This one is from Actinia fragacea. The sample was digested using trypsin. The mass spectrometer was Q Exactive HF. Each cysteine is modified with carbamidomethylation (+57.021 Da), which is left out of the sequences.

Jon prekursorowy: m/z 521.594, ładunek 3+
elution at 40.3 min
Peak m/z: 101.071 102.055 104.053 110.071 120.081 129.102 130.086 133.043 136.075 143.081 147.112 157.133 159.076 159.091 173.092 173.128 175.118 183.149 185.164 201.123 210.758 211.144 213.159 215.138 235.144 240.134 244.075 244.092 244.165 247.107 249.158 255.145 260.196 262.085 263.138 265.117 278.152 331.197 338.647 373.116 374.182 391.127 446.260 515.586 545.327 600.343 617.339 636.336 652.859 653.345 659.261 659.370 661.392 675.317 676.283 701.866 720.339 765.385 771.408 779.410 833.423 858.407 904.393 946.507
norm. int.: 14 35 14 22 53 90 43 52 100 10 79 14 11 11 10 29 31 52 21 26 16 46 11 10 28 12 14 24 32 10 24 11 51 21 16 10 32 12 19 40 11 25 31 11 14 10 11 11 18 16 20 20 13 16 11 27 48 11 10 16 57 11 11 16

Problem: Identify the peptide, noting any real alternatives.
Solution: CPFRDVENVGELK
Est. probability: 0.99
Not ruled out: nothing close

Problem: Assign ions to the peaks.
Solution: [(147.11, "y(1)"), (260.20, "y(2)"), (446.26, "y(4)"), (545.33, "y(5)"), (659.37, "y(6)"), (653.35, "y(11)++"), (701.87, "y(12)++"), (676.28, "b(5)"), (338.65, "b(5)++"), (904.39, "b(7)"), (129.10, "y(1)-H2O"), (130.09, "y(1)-NH3"), (659.26, "b(5)-NH3"), (133.04, "a(1)"), (515.59, "p-H2O+++"), (102.06, "immonium E"), (120.08, "immonium F")]

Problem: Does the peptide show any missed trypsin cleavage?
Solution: Missed cleavages: 1; C-terminal to R4.

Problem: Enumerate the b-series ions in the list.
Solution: b5 and b7.

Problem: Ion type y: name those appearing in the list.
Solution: y1, y2, y4, y5, y6, y11 and y12.

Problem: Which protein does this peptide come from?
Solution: Uncharacterized protein LOC116290938 (LOC116290938, A0A6P8HMQ5, Actinia tenebrosa), residues 608 to 620; the same sequence is also encoded elsewhere (other genes: 1).